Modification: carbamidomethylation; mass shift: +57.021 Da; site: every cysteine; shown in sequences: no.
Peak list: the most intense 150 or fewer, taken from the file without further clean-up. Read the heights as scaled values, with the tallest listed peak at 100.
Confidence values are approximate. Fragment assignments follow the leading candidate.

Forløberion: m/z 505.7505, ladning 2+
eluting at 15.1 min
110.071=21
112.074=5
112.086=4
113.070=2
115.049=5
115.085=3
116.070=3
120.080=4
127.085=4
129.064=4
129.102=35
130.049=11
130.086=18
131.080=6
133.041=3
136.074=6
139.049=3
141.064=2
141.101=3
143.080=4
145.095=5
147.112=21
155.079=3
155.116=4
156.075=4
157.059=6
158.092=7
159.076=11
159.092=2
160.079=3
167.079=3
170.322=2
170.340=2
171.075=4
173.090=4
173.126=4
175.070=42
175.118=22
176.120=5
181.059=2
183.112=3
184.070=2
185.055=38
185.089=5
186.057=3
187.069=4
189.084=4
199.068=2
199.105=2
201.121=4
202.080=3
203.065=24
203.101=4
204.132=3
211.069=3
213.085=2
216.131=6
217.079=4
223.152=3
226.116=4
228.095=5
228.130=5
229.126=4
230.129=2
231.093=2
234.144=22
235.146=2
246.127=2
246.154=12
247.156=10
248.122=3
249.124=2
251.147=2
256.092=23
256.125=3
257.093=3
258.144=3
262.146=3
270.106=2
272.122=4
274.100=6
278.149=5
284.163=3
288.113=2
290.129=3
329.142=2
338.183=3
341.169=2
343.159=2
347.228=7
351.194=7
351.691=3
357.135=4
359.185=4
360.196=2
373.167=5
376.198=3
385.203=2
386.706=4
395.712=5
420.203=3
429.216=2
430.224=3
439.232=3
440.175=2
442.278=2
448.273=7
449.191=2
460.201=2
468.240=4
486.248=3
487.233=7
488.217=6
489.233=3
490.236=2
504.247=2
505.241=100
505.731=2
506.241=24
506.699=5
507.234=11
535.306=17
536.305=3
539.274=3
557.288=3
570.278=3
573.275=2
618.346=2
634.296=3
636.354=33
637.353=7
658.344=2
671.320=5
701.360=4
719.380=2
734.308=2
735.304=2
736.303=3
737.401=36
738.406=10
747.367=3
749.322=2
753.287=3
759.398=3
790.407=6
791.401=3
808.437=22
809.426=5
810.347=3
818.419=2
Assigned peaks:
y1-H2O 129.102
y1-NH3 130.086
SA-CO internal 131.080
SA-H2O internal 141.064
AT-CO internal 145.095
y1 147.112
AT-H2O internal 155.079
SA internal 159.076
SA internal iso1 160.079
AT internal 173.090
LS-CO internal 173.126
a2 175.070
LS-H2O internal 183.112
b2-H2O 185.055
b2-H2O iso1 186.057
LS internal 201.121
b2 203.065
TT internal 203.101
y2-H2O 216.131
y2 234.144
y2 iso1 235.146
b3-H2O 256.092
b3-H2O iso1 257.093
b3 274.100
y3 347.228
b4-H2O 357.135
y7-H2O^2+ 360.196
y9-H2O^2+ 439.232
y4 448.273
y5 535.306
y5 iso1 536.305
y6-H2O 618.346
y6 636.354
y6 iso1 637.353
y7 737.401
y7 iso1 738.406
y8 808.437
Putative IDs:
#1 DSATTSTLSK [0.99]
Elemental formula: C40H71N11O19
Precursor error: -6.3 ppm
Bond coverage: 8 of 9
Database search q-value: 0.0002
Precursor neutral mass: 1009.486 Da

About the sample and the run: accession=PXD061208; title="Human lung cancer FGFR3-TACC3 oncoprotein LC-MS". Source organism: Homo sapiens. The sample: strain: A549; material: cell lysate immunoprecipitate; extract: anti-FLAG immunoprecipitation. The protease used was trypsin. Instrument = Orbitrap Exploris 480; fragmentation = HCD.